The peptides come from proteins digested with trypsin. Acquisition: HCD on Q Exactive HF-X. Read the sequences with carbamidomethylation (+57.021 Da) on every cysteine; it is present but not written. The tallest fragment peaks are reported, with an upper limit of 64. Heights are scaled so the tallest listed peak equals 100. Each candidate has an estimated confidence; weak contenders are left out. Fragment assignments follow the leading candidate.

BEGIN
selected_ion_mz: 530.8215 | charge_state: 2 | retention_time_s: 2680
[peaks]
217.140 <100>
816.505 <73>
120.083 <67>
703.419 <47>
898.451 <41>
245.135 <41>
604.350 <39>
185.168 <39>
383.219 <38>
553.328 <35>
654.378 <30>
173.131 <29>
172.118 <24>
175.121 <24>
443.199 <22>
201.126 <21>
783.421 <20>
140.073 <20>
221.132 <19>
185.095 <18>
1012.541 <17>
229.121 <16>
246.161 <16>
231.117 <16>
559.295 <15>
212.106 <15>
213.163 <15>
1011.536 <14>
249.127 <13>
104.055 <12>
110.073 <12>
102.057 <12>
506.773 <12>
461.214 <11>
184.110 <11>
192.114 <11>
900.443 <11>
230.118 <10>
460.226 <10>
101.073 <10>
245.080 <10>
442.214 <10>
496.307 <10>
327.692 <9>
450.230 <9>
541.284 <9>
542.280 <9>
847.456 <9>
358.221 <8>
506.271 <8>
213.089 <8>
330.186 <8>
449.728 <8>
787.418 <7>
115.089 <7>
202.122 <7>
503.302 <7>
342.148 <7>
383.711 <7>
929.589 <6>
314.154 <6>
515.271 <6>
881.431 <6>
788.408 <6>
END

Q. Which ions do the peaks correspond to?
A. 217.140 is a2; 816.505 is y7; 703.419 is y6; 245.135 is b2; 604.350 is y5; 654.378 is b6-H2O; 175.121 is y1; 104.055 is imm. M; 358.221 is b3; 503.302 is y4; 929.589 is y8

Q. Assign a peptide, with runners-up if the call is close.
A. MIIVTNTIR - 99%

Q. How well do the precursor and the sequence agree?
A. The calculated value is m/z 530.8128, and the resulting error is +16.4 ppm.